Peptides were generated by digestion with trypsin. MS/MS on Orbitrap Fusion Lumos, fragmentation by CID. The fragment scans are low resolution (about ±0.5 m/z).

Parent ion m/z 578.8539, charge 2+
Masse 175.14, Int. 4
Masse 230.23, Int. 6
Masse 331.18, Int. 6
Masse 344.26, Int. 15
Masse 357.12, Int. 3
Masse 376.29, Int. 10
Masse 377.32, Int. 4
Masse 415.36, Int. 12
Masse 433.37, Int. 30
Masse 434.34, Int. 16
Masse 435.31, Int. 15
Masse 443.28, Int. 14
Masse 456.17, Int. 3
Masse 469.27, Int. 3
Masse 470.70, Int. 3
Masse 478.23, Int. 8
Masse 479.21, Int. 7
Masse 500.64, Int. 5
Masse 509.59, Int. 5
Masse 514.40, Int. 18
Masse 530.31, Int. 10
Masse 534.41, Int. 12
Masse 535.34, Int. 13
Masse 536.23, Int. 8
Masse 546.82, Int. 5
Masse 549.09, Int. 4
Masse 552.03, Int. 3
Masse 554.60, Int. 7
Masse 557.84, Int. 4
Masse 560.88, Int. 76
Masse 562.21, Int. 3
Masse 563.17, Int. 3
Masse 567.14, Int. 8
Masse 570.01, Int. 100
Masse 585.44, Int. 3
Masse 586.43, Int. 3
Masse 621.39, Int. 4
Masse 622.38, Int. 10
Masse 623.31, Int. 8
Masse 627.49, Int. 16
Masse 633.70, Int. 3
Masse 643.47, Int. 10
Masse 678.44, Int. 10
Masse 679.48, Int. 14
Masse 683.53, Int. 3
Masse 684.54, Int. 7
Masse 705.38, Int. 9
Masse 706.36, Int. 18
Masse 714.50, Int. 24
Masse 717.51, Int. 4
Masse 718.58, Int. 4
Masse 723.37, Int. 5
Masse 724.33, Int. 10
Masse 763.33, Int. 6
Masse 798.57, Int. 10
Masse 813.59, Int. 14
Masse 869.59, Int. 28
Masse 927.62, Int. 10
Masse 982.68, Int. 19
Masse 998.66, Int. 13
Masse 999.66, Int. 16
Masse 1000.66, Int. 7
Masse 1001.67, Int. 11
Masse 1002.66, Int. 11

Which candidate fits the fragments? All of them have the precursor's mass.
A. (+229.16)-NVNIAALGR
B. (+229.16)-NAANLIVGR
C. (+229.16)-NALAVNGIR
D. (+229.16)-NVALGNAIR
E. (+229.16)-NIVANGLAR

D, namely (+229.16)-NVALGNAIR. Number of matched b and y ions: 6 for A, 7 for B, 8 for C, 13 for D and 7 for E.

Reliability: 99%
Fragment annotation: y1 at 175.14, b1 at 344.26, a2 at 415.36, b2 at 443.28, b3 at 514.40, y5 at 530.31, prec-H2O 2+ at 570.01, b4 at 627.49, y6 at 643.47, b5 at 684.54, y7 at 714.50, b6 at 798.57, y8 at 813.59, b7 at 869.59, b8 at 982.68